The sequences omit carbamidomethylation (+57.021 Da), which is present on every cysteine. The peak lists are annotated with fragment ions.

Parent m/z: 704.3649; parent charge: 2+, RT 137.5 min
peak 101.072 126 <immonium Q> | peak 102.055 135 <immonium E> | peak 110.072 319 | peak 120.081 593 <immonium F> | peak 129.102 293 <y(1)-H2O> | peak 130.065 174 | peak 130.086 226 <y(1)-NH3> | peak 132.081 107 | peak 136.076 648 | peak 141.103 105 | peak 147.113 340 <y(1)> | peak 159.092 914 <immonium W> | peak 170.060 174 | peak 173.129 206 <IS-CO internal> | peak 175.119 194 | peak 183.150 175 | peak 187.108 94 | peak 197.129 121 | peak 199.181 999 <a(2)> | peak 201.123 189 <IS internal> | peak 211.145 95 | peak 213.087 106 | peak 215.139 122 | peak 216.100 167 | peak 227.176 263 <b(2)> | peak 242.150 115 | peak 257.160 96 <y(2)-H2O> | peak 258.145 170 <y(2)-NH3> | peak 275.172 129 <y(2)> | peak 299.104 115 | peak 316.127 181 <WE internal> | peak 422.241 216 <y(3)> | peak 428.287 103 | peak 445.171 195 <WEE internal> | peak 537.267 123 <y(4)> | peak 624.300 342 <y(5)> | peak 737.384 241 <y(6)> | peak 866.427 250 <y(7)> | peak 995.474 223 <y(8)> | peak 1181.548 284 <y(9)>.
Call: IIWEEISDFQK - 99%
Modified residues: none
Chemical formula: C66H98N14O20
Calculated monoisotopic mass: 1406.7082 Da
Explained intensity: 70%
Bond coverage: 9 of 10
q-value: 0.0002

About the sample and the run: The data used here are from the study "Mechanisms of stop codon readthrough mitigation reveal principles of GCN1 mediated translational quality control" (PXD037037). Species listed for the study: Caenorhabditis elegans and Homo sapiens. Proteins were digested with trypsin. Precursors were fragmented using HCD; instrument: Q Exactive HF.